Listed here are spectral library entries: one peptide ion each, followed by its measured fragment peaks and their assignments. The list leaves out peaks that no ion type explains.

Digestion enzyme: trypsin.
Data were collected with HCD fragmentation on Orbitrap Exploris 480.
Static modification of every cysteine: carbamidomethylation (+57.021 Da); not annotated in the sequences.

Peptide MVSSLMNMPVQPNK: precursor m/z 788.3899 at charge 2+
mz:104.0529 ab:25.40 immonium M
mz:129.1022 ab:42.70 y1-H2O
mz:147.1127 ab:17.03 y1
mz:173.1286 ab:12.56 internal SL-CO
mz:201.1230 ab:15.05 internal SL
mz:203.1213 ab:100.00 a2
mz:212.1026 ab:11.78 internal PN
mz:231.1164 ab:43.76 b2
mz:261.1562 ab:9.12 y2
mz:270.1445 ab:15.15 internal SSL-H2O
mz:288.1545 ab:8.49 internal SSL
mz:318.1476 ab:13.65 b3
mz:325.1869 ab:22.92 internal PVQ
mz:358.2084 ab:100.00 y3
mz:387.1682 ab:17.34 b4-H2O
mz:468.2555 ab:11.77 y4-H2O
mz:469.2424 ab:18.78 y4-NH3
mz:486.2698 ab:11.78 y4
mz:500.2559 ab:12.05 b5-H2O
mz:518.2681 ab:7.81 b5
mz:682.3887 ab:85.10 y6
mz:779.8734 ab:9.60 p-NH3++
mz:813.4276 ab:24.47 y7
mz:894.3878 ab:10.78 b8
mz:927.4718 ab:46.52 y8
mz:1058.5127 ab:49.62 y9
mz:1171.5958 ab:15.60 y10
mz:1258.6292 ab:12.91 y11
mz:1345.6616 ab:34.85 y12
Match probability: 0.99

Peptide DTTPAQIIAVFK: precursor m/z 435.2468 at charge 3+
mz:101.0706 ab:33.78 immonium Q
mz:120.0805 ab:100.00 immonium F
mz:129.1021 ab:78.39 y1-H2O
mz:130.0864 ab:33.58 y1-NH3
mz:147.1126 ab:49.61 y1
mz:189.0868 ab:27.36 a2
mz:197.1280 ab:14.15 y3++
mz:199.0721 ab:13.25 b2-H2O
mz:284.1956 ab:11.23 internal IAV
mz:294.1813 ab:44.86 y2
mz:297.1554 ab:40.42 internal PAQ
mz:300.1195 ab:20.99 b3-H2O
mz:393.2505 ab:13.41 y3
mz:464.2903 ab:49.44 y4
mz:577.3695 ab:47.88 y5
mz:690.4523 ab:26.37 y6
Match probability: 0.99

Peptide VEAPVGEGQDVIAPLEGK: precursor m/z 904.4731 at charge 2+
mz:129.1021 ab:37.62 y1-H2O
mz:147.1126 ab:10.05 y1
mz:186.1233 ab:10.96 y2-H2O
mz:201.1231 ab:11.18 a2
mz:204.1339 ab:22.12 y2
mz:229.1178 ab:36.34 b2
mz:300.1554 ab:18.46 b3
mz:333.1767 ab:11.84 y3
mz:340.1861 ab:12.28 internal PLE
mz:383.1907 ab:11.58 internal PVGE
mz:397.2098 ab:9.09 b4
mz:496.2766 ab:8.05 b5
mz:543.3138 ab:89.46 y5
mz:614.3508 ab:52.04 y6
mz:682.3394 ab:9.88 b7
mz:727.4363 ab:17.88 y7
mz:746.3937 ab:8.21 y15-NH3++
mz:754.9009 ab:93.59 y15++
mz:755.4011 ab:100.00 y15++ M+1
mz:790.4194 ab:42.69 y16++
mz:826.5051 ab:8.44 y8
mz:941.5320 ab:11.95 y9
mz:1126.6104 ab:29.94 y11
mz:1312.6732 ab:38.73 y13
mz:1411.7375 ab:7.91 y14
mz:1508.7977 ab:15.58 y15
Match probability: 0.99

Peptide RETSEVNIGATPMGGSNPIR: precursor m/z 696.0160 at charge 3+
mz:175.1187 ab:10.44 y1
mz:200.1390 ab:13.37 internal NI-CO
mz:228.1340 ab:12.15 internal NI
mz:408.6947 ab:8.59 b7++
mz:464.7366 ab:43.07 y9++
mz:493.7479 ab:19.15 b9++
mz:515.2620 ab:9.98 y10++
mz:579.7906 ab:6.48 b11++
mz:603.2720 ab:13.88 b5
mz:690.0129 ab:13.98 p-H2O+++
mz:700.3730 ab:31.76 y7
mz:702.3419 ab:14.83 b6
mz:816.3829 ab:53.56 b7
mz:831.4132 ab:19.48 y8
mz:841.4116 ab:17.14 y17-H2O++
mz:928.4656 ab:100.00 y9
mz:986.4871 ab:17.59 b9
mz:1029.5206 ab:15.93 y10
mz:1057.5267 ab:17.83 b10
mz:1100.5581 ab:6.84 y11
mz:1130.5811 ab:7.36 a11
mz:1139.5612 ab:7.02 y12-H2O
mz:1157.5728 ab:13.49 y12
mz:1158.5739 ab:29.20 b11
Match probability: 0.99